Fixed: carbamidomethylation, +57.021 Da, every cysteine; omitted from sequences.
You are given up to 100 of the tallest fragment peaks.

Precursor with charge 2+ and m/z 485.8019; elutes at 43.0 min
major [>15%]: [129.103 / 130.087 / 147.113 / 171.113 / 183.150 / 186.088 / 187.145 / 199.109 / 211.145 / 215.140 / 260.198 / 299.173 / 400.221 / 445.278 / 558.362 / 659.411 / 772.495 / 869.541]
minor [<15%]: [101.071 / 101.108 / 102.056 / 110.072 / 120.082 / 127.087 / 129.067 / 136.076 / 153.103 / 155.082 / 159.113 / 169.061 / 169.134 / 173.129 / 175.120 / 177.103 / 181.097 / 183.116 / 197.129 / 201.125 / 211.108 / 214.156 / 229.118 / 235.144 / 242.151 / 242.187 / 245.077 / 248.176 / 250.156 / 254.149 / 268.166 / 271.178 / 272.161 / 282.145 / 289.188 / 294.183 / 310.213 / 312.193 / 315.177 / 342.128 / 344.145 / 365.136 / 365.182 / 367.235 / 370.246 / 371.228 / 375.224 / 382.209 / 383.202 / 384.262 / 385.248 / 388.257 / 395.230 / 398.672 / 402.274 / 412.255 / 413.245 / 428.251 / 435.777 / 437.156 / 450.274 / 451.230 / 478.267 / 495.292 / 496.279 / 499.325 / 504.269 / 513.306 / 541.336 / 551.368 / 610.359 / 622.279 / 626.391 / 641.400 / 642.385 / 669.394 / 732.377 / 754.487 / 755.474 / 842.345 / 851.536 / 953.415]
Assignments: 659.411 y6, 183.150 int PI-CO, 171.113 a2, 772.495 y7, 445.278 y4, 129.103 y1-H2O, 558.362 y5, 260.198 y2, 147.113 y1, 199.109 b2, 299.173 int LGQ, 215.140 int IT, 187.145 int IT-CO, 400.221 int TLGQ, 211.145 int PI, 186.088 int GQ, 130.087 y1-NH3, 869.541 y8, 312.193 b3, 294.183 b3-H2O, 371.228 y3-NH3, 101.071 Q immonium, 395.230 b4-H2O, 851.536 y8-H2O, 197.129 int IT-H2O, 181.097 b2-H2O, 242.187 y2-H2O, 428.251 y4-NH3, 641.400 y6-H2O, 370.246 y3-H2O, 388.257 y3, 413.245 b4, 272.161 int TLG, 642.385 y6-NH3, 254.149 int TLG-H2O, 755.474 y7-NH3, 754.487 y7-H2O, 214.156 int QL-CO, 412.255 int LGQL, 242.151 int QL, 610.359 int PITLGQ, 385.248 a4, 101.108 K immonium, 541.336 y5-NH3
Sequence: TPITLGQLK
Probability: 99%
Molecular formula: C44H79N11O13
Theoretical neutral mass: 969.5859 Da
Mass error: +3.5 ppm
Explained intensity: 81%
Bonds covered: 8 of 8

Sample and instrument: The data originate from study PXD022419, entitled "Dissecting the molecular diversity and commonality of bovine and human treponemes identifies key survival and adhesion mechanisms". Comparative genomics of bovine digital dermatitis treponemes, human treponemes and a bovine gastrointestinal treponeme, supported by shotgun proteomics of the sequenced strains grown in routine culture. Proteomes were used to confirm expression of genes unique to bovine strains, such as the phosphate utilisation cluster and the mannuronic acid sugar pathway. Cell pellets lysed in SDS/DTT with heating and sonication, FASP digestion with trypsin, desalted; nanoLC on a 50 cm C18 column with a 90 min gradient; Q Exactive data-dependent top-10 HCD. Sample details: organism: Treponema sp. T19; material: cell pellet. Proteolysis: trypsin. MS instrument: Q Exactive.